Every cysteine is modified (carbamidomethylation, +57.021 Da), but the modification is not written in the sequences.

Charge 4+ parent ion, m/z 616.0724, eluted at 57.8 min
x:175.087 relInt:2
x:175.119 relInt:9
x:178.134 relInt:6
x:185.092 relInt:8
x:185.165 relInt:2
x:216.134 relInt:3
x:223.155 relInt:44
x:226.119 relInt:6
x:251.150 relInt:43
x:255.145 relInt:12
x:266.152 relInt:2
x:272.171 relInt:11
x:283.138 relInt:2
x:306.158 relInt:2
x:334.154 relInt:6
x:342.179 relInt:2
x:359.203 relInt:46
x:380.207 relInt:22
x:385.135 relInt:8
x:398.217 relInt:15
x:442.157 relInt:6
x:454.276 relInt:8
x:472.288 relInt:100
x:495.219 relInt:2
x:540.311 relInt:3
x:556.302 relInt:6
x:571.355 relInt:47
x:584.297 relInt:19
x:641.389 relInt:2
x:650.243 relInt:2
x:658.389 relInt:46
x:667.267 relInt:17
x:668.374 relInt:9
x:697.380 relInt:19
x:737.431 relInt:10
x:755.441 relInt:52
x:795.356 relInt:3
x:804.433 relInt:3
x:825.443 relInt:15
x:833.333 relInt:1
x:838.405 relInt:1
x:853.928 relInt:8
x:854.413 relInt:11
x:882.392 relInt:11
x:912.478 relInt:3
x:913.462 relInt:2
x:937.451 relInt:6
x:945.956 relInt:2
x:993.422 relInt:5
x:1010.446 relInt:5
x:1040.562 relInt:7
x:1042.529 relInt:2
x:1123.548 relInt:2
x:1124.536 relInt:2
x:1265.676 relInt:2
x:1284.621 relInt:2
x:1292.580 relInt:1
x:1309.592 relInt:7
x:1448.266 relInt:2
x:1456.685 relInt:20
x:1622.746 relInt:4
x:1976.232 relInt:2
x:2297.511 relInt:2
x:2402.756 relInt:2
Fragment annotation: y1 +R 175.119; y2 +P 272.171; y3 +S 359.203; y4 +L 472.288; y5 +V 571.355; y6 +S 658.389; y7 +P 755.441; b2 +HI 251.150; b3 +F 398.217; b4 +W 584.297; b5 +L 697.380; b6 +Q 825.443; b7 +S 912.478; b8 +K 1040.562; b10 +PQ 1265.676; b17++ 945.956; y2-NH3 255.145; y3-NH3 342.179; y4-H2O 454.276; y7-H2O 737.431; b3-H2O 380.207; b17-NH3++ 937.451; a2 223.155; a4 556.302; int(PS) 185.092; int(SK) 216.134; int(PQ) 226.119; int(PQG) 283.138; int(FW-CO) 306.158; int(FW) 334.154; int(PN(+0.98)GD) 385.135; int(PQGPN(+0.98)) 495.219
Match: HIFWLQSKPQGPN(+0.98)GDPSVLSPR (0.90)
Mods: deamidation on N13
Elemental formula: C112H169N31O32
Share of listed intensity explained: 80%
Cleavages seen: 15 of 21
Source protein: Pru domain-containing protein (SMACR_05728, A0A8S8ZEJ6)
Order not shown by the fragments: H1-I2, P9-Q10, G11-D15

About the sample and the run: Source organism: Sordaria macrospora. The peptides come from proteins digested with trypsin.